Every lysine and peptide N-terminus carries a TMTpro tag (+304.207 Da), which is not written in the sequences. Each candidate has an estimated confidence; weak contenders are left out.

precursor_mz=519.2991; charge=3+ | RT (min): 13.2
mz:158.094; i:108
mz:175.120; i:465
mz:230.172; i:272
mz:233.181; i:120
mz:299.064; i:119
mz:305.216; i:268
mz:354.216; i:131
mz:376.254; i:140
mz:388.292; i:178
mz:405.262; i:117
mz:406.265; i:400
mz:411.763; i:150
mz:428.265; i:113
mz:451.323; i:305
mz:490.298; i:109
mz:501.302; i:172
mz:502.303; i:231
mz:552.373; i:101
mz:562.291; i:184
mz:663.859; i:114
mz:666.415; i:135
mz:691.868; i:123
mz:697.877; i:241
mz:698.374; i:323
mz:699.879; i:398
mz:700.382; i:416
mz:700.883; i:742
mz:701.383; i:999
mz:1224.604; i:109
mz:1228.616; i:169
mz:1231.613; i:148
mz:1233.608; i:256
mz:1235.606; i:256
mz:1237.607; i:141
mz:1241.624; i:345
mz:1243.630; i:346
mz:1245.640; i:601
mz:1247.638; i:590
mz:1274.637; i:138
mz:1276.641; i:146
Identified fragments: 451.323 = y1, 552.373 = y2, 666.415 = y3, 411.763 = y4++, 376.254 = b1, 490.298 = b2, 305.216 = whole tag
Candidate: ANEDRNTK, probability 0.90
Modified residues: only the fixed ones; Chemical formula: C52[13C]14H112N16[15N]4O22; Theoretical neutral mass: 1554.8611 Da; Error: +9.2 ppm; Explained intensity: 12%; Bond coverage: 6 of 7; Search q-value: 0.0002; From protein: Microtubule-associated protein 9 (Map9, Q3TRR0); Species: Mus musculus

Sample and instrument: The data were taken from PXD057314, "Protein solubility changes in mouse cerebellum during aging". Sample species: Mus musculus. Conditions of this sample: run type: fraction series; material: cerebellum; fraction: 54. The digesting enzyme was trypsin. Which instrument and fragmentation? Orbitrap Exploris 480 and HCD.